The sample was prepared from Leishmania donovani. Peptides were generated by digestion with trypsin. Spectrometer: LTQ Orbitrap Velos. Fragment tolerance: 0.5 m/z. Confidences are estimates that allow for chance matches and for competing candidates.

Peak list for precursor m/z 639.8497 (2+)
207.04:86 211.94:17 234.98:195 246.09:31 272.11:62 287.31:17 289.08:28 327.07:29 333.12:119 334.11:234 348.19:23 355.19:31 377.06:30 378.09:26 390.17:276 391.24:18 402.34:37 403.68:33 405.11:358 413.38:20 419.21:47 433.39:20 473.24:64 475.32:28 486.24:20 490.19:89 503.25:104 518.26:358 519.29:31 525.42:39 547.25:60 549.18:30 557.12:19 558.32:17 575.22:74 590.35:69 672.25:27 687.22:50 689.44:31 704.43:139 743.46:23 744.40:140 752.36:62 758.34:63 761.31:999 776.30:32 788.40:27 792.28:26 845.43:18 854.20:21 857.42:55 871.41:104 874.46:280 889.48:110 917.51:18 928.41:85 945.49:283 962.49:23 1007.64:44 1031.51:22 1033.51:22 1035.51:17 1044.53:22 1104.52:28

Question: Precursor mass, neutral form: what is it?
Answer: The neutral mass is 1277.685 Da, from (m/z − 1.00728) × 2.

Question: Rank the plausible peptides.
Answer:
#1 AYVAIGNSIGSAR | 0.99

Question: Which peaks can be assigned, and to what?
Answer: 207.04 -> a2 | 234.98 -> b2 | 246.09 -> y2 | 333.12 -> y3 | 334.11 -> b3 | 390.17 -> y4 | 391.24 -> y4 M+1 | 405.11 -> b4 | 473.24 -> y10²⁺ | 486.24 -> y5-NH3 | 490.19 -> a5 | 503.25 -> y5 | 518.26 -> b5 | 519.29 -> b5 M+1 | 547.25 -> a6 | 575.22 -> b6 | 590.35 -> y6 | 672.25 -> b7-NH3 | 687.22 -> y7-NH3 | 689.44 -> b7 | 704.43 -> y7 | 744.40 -> y8-NH3 | 758.34 -> b8-H2O | 761.31 -> y8 | 776.30 -> b8 | 857.42 -> y9-NH3 | 871.41 -> b9-H2O | 874.46 -> y9 | 889.48 -> b9 | 928.41 -> b10-H2O or y10-NH3 | 945.49 -> y10 | 1033.51 -> b11 | 1044.53 -> y11 | 1104.52 -> b12

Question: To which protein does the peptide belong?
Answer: Glycosomal membrane protein, putative (CGC21_22635, A0A3S7X1W3), residues 45 to 57 (other genes whose proteins hold it: 1).